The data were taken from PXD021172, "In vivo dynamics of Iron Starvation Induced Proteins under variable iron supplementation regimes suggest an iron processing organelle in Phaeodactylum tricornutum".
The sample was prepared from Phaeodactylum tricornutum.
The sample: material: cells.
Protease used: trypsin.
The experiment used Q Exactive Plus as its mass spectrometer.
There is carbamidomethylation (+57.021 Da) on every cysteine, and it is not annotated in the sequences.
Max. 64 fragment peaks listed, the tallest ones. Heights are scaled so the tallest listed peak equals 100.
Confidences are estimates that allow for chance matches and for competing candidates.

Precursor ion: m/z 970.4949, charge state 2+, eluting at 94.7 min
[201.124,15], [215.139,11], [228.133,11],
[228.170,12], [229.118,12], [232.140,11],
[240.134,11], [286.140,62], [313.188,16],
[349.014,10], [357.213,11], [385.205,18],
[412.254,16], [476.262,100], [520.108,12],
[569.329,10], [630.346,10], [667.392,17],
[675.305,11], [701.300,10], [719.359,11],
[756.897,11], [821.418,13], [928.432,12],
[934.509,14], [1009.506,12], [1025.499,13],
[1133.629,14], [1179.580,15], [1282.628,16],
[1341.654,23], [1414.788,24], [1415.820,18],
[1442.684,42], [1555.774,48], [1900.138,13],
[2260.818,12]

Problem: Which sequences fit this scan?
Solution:
  DLGVLTYEDLMTIPFGR - very strong

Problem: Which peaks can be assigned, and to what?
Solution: 201.124 -> a2, 215.139 -> int. LT, 229.118 -> b2, 232.140 -> y2, 286.140 -> b3, 357.213 -> a4, 385.205 -> b4, 476.262 -> y4, 821.418 -> y7, 934.509 -> y8, 1341.654 -> y11, 1442.684 -> y12, 1555.774 -> y13

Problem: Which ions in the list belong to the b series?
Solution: b2, b3 and b4.

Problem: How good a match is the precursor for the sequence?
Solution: Expected m/z 970.4953; deviation -0.4 ppm.

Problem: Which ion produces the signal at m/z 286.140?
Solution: The peak at m/z 286.140 is the ion b3, which here means the first 3 residues (DLG), charge 1+.

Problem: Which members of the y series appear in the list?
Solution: y2, y4, y7, y8, y11, y12 and y13.